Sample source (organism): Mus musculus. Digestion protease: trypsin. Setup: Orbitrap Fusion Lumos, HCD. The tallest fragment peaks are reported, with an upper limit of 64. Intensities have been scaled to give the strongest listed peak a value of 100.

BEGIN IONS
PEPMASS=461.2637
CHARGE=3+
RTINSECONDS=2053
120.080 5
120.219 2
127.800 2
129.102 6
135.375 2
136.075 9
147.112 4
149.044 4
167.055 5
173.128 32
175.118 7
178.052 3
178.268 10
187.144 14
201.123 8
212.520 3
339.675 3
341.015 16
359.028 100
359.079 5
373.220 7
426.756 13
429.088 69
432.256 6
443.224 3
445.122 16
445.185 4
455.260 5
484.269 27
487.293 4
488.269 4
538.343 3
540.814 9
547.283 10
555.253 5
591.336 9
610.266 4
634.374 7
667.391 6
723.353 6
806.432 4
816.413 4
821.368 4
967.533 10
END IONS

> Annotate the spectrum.
mz,ion
175.118,y1 +R
538.343,y4 +HLL
667.391,y5 +E
426.756,y7(2+) +GK
967.533,y8 +N[Deamidated]
484.269,y8(2+)
540.814,y9(2+) +I
591.336,y10(2+) +T
432.256,y11(3+) +L
201.123,b2 +SL
173.128,a2
455.260,p-18(3+)

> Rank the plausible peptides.
SLTIN[Deamidated]GKEHLLR (confidence 0.99)